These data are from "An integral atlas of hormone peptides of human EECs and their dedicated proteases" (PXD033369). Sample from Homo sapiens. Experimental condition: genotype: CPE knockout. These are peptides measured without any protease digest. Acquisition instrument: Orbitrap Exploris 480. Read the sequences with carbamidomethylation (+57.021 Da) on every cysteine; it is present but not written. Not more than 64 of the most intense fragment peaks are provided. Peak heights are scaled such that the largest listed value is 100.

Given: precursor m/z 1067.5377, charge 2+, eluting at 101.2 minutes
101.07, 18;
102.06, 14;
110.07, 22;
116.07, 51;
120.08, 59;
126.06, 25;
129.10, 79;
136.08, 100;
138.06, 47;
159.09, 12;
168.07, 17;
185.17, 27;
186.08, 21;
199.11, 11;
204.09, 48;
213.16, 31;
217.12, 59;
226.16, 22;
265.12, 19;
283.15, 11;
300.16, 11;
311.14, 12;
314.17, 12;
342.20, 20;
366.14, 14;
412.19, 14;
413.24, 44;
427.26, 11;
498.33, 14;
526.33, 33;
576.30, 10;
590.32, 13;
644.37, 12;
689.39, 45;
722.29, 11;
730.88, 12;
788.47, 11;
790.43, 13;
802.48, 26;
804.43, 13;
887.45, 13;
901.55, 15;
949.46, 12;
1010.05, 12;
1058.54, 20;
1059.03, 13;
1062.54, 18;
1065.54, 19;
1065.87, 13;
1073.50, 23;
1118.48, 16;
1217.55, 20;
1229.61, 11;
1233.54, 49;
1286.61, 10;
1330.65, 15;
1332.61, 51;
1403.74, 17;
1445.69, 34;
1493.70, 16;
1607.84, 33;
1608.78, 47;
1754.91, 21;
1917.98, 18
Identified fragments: {"y1 +P": 116.07, "y2 +T": 217.12, "y7": 887.45, "y9 +GE": 1073.50, "y10 +C": 1233.54, "y11 +V": 1332.61, "y12 +L": 1445.69, "y13 +Y": 1608.78, "b2 +LV": 213.16, "b3 +E": 342.20, "b4 +A": 413.24, "b5 +L": 526.33, "b6 +Y": 689.39, "b7 +L": 802.48, "b8 +V": 901.55, "b12": 1403.74, "b13++ +G": 730.88, "b14 +F": 1607.84, "b14++": 804.43, "b15 +F": 1754.91, "b16 +Y": 1917.98, "y2-H2O": 199.11, "a2": 185.17, "a5": 498.33, "precursor-H2O++": 1058.54, "precursor-NH3++": 1059.03, "internal YT": 265.12, "internal FY-CO": 283.15, "internal VEA": 300.16, "internal FY": 311.14, "internal EAL": 314.17, "internal FYT": 412.19, "imm E": 102.06, "imm F": 120.08, "imm Y": 136.08}
Ranking: {"LVEALYLVCGERGFFYTP": 0.99}
Modified residues: only the fixed ones | Molecular formula: C101H148N22O27S | Mass error: +0.2 ppm | Intensity explained: 64% | Bonds covered: 15 of 17 | Residues whose order the peaks leave open: L1-V2, G10-E11